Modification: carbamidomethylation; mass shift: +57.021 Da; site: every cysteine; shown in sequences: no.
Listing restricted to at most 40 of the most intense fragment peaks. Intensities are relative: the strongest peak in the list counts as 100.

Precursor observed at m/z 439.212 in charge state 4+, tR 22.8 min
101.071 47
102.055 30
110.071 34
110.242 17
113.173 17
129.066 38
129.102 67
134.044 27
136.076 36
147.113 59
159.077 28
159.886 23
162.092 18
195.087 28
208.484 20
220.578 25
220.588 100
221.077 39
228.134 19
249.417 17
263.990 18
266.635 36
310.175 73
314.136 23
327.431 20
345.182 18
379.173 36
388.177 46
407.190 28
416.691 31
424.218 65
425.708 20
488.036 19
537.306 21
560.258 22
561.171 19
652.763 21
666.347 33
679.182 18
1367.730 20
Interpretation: GHHEVGTGGQQEINYK (prob. 99%)
Mods: none
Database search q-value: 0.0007
Order not shown by the fragments: G1-H2, H3-V5, G6-G8
Identified fragments:
m/z 101.07: imm Q
m/z 102.06: imm E
m/z 110.07: imm H
m/z 129.10: y1-H2O
m/z 136.08: imm Y
m/z 147.11: y1
m/z 159.08: internal-GT
m/z 195.09: b2
m/z 228.13: internal-IN
m/z 310.18: y2
m/z 314.14: b3-H2O
m/z 379.17: b8-H2O++
m/z 388.18: b8++
m/z 407.19: y3-NH3
m/z 416.69: b9++
m/z 424.22: y3
m/z 537.31: y4
m/z 560.26: b5
m/z 666.35: y5

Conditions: Digestion: trypsin. MS/MS on Q Exactive, fragmentation by HCD.